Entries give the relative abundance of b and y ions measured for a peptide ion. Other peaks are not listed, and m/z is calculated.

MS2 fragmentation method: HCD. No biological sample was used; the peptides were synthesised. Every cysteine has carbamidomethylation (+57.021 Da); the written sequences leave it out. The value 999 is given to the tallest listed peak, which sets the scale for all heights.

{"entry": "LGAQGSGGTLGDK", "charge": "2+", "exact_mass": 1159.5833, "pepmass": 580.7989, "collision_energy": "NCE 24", "mass": [791.389, 495.746, 460.228, 370.208, 734.368, 647.336, 919.448, 1047.506, 171.113, 242.150, 319.161, 571.283, 147.113, 524.257, 990.485, 427.230, 590.314, 432.245], "rel_int": [999, 311, 310, 303, 225, 223, 209, 207, 168, 160, 149, 143, 98, 67, 58, 50, 47, 41], "annotation": ["y9", "y11^2+", "y10^2+", "b4", "y8", "y7", "y10", "y12", "b2", "b3", "y3", "b7", "y1", "y12^2+", "y11", "b5", "y6", "y4"]}

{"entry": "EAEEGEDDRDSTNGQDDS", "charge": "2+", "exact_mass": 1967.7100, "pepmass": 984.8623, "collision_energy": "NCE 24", "mass": [932.341, 1448.541, 1510.552, 874.828, 1334.498, 635.227, 521.184, 817.314, 1324.488, 884.822, 820.301, 330.130, 1233.450, 1639.595, 1505.562, 459.172, 336.104, 1146.418, 736.274, 464.162, 1209.461, 1453.531, 1094.434, 755.780, 645.236, 201.087, 823.306, 753.285, 1031.391, 1633.621, 516.194, 516.199, 760.263, 1768.638, 221.077], "rel_int": [999, 948, 777, 652, 645, 546, 517, 514, 451, 432, 380, 354, 342, 322, 293, 288, 286, 279, 236, 225, 206, 188, 186, 173, 171, 169, 160, 158, 155, 146, 143, 143, 124, 117, 116], "annotation": ["b17^2+", "b13", "y14", "b16^2+", "b12", "y6", "y5", "b15^2+", "y12", "y16^2+", "y15^2+", "b3", "b11", "y15", "b14", "b4", "y3", "b10", "y7", "y4", "y11", "y13", "y10", "y14^2+", "b6", "b2", "y8", "b14^2+", "b9", "b15", "b5", "b9^2+", "b7", "y16", "y2"]}

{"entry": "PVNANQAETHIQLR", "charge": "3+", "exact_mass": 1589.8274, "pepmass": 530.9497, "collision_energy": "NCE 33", "mass": [697.860, 197.128, 896.495, 529.346, 967.532, 666.405, 767.452, 175.119, 640.839, 605.320, 416.262, 747.395, 531.752, 311.171, 333.706, 695.347, 588.294, 288.203, 548.299, 624.310, 1095.591, 484.270, 496.251, 1209.633, 824.390, 382.208, 384.230], "rel_int": [999, 589, 463, 415, 412, 382, 373, 350, 348, 340, 279, 264, 260, 256, 212, 161, 161, 129, 123, 117, 114, 96, 86, 85, 83, 76, 69], "annotation": ["y12^2+", "b2", "y7", "y4", "y8", "y5", "y6", "y1", "y11^2+", "y10^2+", "y3", "y13^2+", "b10^2+", "b3", "y5^2+", "b7", "b11^2+", "y2", "y9^2+", "b6", "y9", "y8^2+", "b5", "y10", "b8", "b4", "y6^2+"]}

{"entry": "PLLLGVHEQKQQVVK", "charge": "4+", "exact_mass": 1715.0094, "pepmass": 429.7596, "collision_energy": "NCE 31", "mass": [696.902, 640.359, 562.315, 430.255, 147.113, 211.144, 429.264, 753.444, 246.181, 375.212, 464.937, 502.631, 173.128, 324.228, 345.250, 473.308, 986.563, 611.849, 427.242, 493.785, 494.285, 729.462, 622.362, 494.334, 593.402, 365.734, 857.520, 730.461, 987.562, 540.326, 437.312, 490.952], "rel_int": [999, 789, 435, 426, 382, 355, 307, 224, 202, 187, 145, 140, 129, 126, 103, 86, 77, 66, 65, 56, 50, 50, 47, 45, 45, 45, 39, 35, 32, 29, 24, 24], "annotation": ["y12^2+", "y11^2+", "y9^2+", "b8^2+", "y1", "b2", "y7^2+", "y13^2+", "y2", "y9^3+", "y12^3+", "y13^3+", "y3^2+", "b3", "y3", "y4", "y8", "y10^2+", "y11^3+", "y8^2+", "b9^2+", "y6", "b11^2+", "b5", "b6", "b7^2+", "y7", "b7", "b9", "y14^3+", "b4", "b13^3+"]}